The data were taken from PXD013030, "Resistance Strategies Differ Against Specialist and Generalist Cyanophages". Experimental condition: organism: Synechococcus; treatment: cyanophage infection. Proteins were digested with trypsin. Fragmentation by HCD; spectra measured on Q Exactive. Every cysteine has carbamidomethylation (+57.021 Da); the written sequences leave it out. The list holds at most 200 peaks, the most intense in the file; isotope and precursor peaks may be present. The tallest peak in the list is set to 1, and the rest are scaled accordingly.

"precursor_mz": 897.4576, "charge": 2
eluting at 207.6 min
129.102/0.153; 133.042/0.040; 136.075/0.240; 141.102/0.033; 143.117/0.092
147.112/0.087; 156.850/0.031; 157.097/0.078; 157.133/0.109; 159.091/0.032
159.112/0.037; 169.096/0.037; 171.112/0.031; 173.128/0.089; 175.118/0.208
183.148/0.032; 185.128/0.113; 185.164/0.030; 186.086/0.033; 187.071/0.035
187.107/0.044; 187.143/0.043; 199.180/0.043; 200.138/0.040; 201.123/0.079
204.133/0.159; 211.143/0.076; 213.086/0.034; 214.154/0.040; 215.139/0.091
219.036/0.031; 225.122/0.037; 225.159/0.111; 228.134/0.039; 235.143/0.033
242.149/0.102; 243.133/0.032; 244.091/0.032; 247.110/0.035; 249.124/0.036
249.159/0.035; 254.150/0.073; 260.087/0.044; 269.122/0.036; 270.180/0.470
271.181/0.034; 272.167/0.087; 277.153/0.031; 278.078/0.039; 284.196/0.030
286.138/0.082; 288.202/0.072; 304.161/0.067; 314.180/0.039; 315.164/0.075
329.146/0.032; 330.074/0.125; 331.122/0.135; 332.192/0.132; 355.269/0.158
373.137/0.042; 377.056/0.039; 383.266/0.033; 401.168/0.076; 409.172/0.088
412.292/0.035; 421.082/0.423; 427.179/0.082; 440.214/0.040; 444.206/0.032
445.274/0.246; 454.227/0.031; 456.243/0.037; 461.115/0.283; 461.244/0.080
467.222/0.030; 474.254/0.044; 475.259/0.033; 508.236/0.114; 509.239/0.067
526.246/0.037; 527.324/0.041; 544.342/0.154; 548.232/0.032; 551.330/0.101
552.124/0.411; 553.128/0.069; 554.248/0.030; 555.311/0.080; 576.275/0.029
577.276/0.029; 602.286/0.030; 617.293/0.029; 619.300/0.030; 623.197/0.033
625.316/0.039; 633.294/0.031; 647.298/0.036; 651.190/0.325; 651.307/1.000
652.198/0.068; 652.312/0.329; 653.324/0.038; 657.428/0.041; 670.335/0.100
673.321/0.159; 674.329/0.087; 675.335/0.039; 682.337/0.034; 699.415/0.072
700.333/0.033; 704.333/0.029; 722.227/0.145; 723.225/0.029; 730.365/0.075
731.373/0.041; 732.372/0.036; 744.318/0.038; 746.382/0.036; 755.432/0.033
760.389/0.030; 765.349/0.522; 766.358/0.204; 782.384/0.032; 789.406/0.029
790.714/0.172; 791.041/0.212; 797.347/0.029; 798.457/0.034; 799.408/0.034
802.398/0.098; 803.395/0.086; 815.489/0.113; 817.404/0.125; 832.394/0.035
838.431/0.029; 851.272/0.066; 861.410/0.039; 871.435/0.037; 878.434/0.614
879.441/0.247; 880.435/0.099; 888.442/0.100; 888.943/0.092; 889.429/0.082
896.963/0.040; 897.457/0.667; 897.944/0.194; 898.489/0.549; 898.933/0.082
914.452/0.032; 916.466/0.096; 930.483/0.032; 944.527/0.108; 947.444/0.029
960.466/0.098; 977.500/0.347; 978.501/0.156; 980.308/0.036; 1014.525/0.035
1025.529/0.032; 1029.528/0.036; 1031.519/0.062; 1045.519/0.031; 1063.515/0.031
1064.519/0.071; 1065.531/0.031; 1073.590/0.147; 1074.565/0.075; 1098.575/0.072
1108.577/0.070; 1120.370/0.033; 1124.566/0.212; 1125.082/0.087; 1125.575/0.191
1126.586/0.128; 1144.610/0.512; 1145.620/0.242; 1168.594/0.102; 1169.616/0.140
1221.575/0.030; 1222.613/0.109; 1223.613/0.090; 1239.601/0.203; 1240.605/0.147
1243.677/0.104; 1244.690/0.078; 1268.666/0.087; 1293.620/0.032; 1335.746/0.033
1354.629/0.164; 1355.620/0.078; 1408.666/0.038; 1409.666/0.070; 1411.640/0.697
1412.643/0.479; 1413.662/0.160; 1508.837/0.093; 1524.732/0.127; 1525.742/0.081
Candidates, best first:
* VGLLGDDFVLNPSYRE, probability 0.99
PTMs: none
Chemical formula: C81H124N20O26
Precursor error: +0.6 ppm
Matched intensity: 41%
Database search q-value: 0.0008
Cleavage: one end was not made by the enzyme
Ion assignments: 651.307 -> y5, 1411.640 -> y12, 897.457 -> parent++, 878.434 -> y7, 765.349 -> y6, 1412.643 -> y12 isotope, 270.180 -> b3, 977.500 -> y8, 652.312 -> y5 isotope, 879.441 -> y7 isotope, 136.075 -> Y immonium, 1124.566 -> y9, 766.358 -> y6 isotope, 1239.601 -> y10, 1125.575 -> y9 isotope, 1354.629 -> y11, 355.269 -> a4, 978.501 -> y8 isotope, 129.102 -> a2, 1240.605 -> y10 isotope, 1126.586 -> y9 2nd isotope, 1524.732 -> y13, 817.404 -> b8, 670.335 -> b7, 888.442 -> parent-H2O++, 960.466 -> y8-NH3, 916.466 -> b9, 888.943 -> parent-H2O++ isotope, 286.138 -> int. LGD, 1525.742 -> y13 isotope, 555.311 -> b6, 157.097 -> b2, 304.161 -> y2, 861.410 -> y7-NH3, 271.181 -> b3 isotope, 383.266 -> b4, 633.294 -> y5-H2O, 554.248 -> y4, 467.222 -> y3, 284.196 -> int. GLL, 1221.575 -> y10-H2O, 789.406 -> a8